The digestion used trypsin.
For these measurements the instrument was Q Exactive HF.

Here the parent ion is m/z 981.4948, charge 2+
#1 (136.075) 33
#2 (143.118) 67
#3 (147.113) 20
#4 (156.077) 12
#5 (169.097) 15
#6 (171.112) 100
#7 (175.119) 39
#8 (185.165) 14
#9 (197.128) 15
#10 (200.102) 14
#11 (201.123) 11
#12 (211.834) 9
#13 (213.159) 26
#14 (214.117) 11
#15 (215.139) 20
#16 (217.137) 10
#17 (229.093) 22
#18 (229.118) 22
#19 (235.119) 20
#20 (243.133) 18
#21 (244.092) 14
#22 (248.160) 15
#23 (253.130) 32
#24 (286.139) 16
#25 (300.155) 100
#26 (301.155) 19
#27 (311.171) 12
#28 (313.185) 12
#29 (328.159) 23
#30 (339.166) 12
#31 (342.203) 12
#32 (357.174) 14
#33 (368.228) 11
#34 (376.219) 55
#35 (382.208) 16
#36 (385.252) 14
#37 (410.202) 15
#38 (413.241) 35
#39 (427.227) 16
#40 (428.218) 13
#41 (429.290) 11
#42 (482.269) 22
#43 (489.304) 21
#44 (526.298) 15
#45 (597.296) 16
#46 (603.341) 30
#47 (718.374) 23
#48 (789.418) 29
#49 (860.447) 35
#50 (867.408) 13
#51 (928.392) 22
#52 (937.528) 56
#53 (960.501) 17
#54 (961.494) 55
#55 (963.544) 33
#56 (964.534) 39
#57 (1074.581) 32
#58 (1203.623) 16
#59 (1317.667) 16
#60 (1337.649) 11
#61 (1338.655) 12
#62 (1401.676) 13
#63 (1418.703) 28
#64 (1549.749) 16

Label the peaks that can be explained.
y1 +K 147.11
y2 +T 248.16
y4 +GA 376.22
y5 +I 489.30
y6 +N 603.34
y7 +N(+0.98) 718.37
y8 +A 789.42
y9 +A 860.45
y10 +T 961.49
y11 +L 1074.58
y12 +E 1203.62
y13 +N 1317.67
y14 +T 1418.70
y15 +M 1549.75
b2 +AV 171.11
b3 +E 300.16
b4 +L 413.24
y14-NH3 1401.68
a2 143.12
internal LT-H2O 197.13
internal VE-CO 201.12
internal LT 215.14
internal VE 229.12
internal EL 243.13
internal NE 244.09
internal NEL-H2O 339.17
internal VEL 342.20
internal NEL 357.17

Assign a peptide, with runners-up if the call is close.
AVELMTNELTAAN(+0.98)NIGATK, probability 0.90; or AVELMTNELTAANN(+0.98)IGATK, probability 0.05
Too few site-determining ions to place the modification firmly.

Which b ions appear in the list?
b2, b3 and b4.